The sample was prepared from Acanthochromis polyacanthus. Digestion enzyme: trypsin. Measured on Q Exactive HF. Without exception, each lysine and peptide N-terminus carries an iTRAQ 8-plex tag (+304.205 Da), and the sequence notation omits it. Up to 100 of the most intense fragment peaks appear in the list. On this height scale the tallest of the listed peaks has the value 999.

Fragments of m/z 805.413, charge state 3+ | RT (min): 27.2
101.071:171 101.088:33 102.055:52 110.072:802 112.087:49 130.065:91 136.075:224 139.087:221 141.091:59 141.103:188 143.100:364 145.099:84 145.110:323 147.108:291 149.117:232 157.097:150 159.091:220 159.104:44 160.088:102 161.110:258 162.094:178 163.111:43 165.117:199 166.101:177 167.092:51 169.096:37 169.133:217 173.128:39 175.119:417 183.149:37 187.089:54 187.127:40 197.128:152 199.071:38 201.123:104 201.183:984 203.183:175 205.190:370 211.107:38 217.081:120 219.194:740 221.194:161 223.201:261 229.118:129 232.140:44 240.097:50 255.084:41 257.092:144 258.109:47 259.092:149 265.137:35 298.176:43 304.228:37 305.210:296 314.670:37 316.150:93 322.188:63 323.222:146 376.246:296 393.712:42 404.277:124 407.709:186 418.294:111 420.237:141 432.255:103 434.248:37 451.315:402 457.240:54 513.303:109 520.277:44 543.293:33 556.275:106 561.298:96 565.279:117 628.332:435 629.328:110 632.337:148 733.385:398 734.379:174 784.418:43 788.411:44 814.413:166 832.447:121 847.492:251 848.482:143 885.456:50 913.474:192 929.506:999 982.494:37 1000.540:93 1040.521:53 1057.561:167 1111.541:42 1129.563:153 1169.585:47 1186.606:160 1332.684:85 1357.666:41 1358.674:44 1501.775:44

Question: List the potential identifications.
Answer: AHDWVSEVEQPVTAETVGR, 0.99

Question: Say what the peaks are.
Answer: Imm-Q (101.071) | Imm-E (102.055) | Imm-H (110.072) | Imm-R-NH3 (112.087) | Imm-W (159.091) | y1 (175.119) | y2 (232.140) | internal PVT (298.176) | whole tag (305.210) | b3²⁺ (314.670) | internal VSE (316.150) | b1 (376.246) | b4²⁺ (407.709) | y4 (432.255) | b5²⁺ (457.240) | b2 (513.303) | y10-H2O²⁺ (520.277) | y5-H2O (543.293) | b7-H2O²⁺ (556.275) | y5 (561.298) | b7²⁺ (565.279) | b3 (628.332) | y6 (632.337) | y7 (733.385) | b4 (814.413) | y8 (832.447) | y16-NH3²⁺ (885.456) | b5 (913.474) | y9 (929.506) | b6-H2O (982.494) | y10-NH3 (1040.521) | y10 (1057.561) | b7-H2O (1111.541) | b7 (1129.563) | y11-NH3 (1169.585) | y11 (1186.606) | b9 (1357.666) | b9 isotope (1358.674) | y14 (1501.775)

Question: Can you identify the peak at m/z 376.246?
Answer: Peak at m/z 376.246, assigned b1: the first residue (A), charge 1+.